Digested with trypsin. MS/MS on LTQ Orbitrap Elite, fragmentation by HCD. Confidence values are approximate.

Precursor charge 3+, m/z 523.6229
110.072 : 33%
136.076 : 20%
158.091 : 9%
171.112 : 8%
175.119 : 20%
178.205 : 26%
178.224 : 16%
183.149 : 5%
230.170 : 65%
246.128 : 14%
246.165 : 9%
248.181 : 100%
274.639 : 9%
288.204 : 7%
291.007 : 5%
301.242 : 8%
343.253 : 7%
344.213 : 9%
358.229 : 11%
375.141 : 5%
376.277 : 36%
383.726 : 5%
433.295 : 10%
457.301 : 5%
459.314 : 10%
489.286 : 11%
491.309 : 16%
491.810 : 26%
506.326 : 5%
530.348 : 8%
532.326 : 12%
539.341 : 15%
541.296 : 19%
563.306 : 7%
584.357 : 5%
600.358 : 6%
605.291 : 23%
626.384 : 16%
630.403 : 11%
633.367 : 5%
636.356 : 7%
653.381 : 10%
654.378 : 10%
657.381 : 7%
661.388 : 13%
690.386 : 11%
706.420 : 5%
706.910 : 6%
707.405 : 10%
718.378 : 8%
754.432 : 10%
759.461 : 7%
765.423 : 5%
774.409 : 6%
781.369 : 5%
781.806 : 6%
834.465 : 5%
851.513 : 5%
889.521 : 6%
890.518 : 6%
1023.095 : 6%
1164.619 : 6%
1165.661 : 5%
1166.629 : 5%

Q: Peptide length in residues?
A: The peptide has 10 residues.

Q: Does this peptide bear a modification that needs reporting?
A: Yes, it has a TMT 6/10/11-plex tag on the N-terminus, oxidation on M2 and a TMT 6/10/11-plex tag on K10.

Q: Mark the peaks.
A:
376.277	y1 +K[+229.1629]
539.341	y2 +Y
653.381	y3 +N
754.432	y4 +T
344.213	b1 +[+229.1629]-N
605.291	b4 +M[+15.9949]GG
718.378	b5 +I
636.356	y3-NH3
834.465	y5-NH3
541.296	b4-CH4SO
654.378	b5-CH4SO
690.386	a5
136.076	imm(Y)
230.170	tag ion

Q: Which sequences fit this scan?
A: [+229.1629]-NM[+15.9949]GGIPTNYK[+229.1629]
Confidence in the match: 0.99